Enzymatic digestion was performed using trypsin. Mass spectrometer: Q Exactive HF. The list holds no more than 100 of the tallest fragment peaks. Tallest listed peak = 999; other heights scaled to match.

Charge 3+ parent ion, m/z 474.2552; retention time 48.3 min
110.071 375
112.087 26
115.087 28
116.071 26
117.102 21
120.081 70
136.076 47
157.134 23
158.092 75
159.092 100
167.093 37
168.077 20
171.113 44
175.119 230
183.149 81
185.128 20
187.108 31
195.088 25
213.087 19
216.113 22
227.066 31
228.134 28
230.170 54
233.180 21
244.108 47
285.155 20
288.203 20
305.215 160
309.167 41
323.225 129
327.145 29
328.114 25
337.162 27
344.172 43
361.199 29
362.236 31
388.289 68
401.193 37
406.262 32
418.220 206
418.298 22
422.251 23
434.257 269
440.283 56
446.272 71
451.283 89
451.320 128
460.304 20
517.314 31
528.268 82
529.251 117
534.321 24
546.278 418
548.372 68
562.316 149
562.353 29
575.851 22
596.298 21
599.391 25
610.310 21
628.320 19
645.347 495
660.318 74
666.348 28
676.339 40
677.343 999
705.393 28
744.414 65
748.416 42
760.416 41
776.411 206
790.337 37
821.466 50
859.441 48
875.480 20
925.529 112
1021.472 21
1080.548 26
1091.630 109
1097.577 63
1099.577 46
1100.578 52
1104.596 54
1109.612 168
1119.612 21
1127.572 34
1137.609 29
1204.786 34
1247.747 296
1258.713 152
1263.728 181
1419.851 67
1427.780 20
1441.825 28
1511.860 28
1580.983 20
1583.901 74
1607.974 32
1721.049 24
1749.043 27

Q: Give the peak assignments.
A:
y1: 175.119
y2: 361.199
y3: 418.220
y4: 546.278
y5: 645.347
y6: 744.414
y7: 859.441
b1: 434.257
b2: 562.316
b3: 677.343
b4: 776.411
b5: 875.480
y1-NH3: 158.092
y2-NH3: 344.172
y3-NH3: 401.193
y4-H2O: 528.268
y4-NH3: 529.251
y5-NH3: 628.320
b3-NH3: 660.318
a1: 406.262
a2: 534.321
a4: 748.416
internal-GW-CO: 216.113
internal-VQ: 228.134
internal-GW: 244.108
internal-VQG: 285.155
imm. R-NH3: 112.087
imm. W: 159.092
cleaved tag: 305.215

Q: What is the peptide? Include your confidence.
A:
1. (+304.21)-EQDVVQGWR: 0.99

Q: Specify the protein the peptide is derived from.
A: Microtubule-associated protein 1A (Map1a, P34926), residues 1611 to 1619 (not unique: other genes encoding it, 1).